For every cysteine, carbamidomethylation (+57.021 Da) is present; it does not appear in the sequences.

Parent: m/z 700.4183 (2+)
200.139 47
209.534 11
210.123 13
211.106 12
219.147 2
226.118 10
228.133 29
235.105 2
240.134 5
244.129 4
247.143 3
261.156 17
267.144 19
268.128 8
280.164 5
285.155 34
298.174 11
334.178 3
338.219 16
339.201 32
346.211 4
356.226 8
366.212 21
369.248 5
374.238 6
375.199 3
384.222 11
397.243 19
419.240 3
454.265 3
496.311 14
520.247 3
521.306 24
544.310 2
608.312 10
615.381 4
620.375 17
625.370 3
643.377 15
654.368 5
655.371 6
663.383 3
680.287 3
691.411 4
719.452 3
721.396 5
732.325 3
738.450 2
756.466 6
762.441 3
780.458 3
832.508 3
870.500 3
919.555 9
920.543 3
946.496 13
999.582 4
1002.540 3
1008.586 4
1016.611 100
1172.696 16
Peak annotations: 261.156 = y2, 374.238 = y3, 521.306 = y4, 620.375 = y5, 919.555 = y8, 1016.611 = y9, 1172.696 = y11, 228.133 = b2, 285.155 = b3, 384.222 = b4, 780.458 = b8, 244.129 = y2-NH3, 356.226 = y3-H2O, 999.582 = y9-NH3, 210.123 = b2-H2O, 211.106 = b2-NH3, 267.144 = b3-H2O, 268.128 = b3-NH3, 366.212 = b4-H2O, 663.383 = b7-H2O, 762.441 = b8-H2O, 1008.586 = b10-H2O, 200.139 = a2, 691.411 = prec-H2O++, 219.147 = int(VF-CO), 247.143 = int(VF), 280.164 = int(PSL-H2O), 298.174 = int(PSL), 346.211 = int(VVF), 375.199 = int(FLN), 397.243 = int(VPSL), 496.311 = int(PSLVV), 643.377 = int(PSLVVF)
Hits:
1) QVGVPSLVVFLNK [0.80]
2) QVGVPSIVVFLNK [0.20]
Mass alone cannot separate the I and L versions.
Precursor neutral mass: 1398.822 Da

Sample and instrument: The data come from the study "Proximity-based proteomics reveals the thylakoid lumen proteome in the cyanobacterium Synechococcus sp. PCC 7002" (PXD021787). The study's record names Synechococcus sp. and Picosynechococcus sp. PCC 7002. The sample: strain: PCC 7002; material: cells; medium: A+ medium, 37 °C, continuous light; treatment: biotin-phenol 2.5 mM 30 min then H2O2 10 mM 1 min (APEX2 labelling); extract: streptavidin enrichment of biotinylated proteins, on-bead trypsin digest. The enzyme used for digestion was trypsin. Tandem mass spectra were obtained on Q Exactive HF-X. Note that fragments of known charge are reported as if singly charged.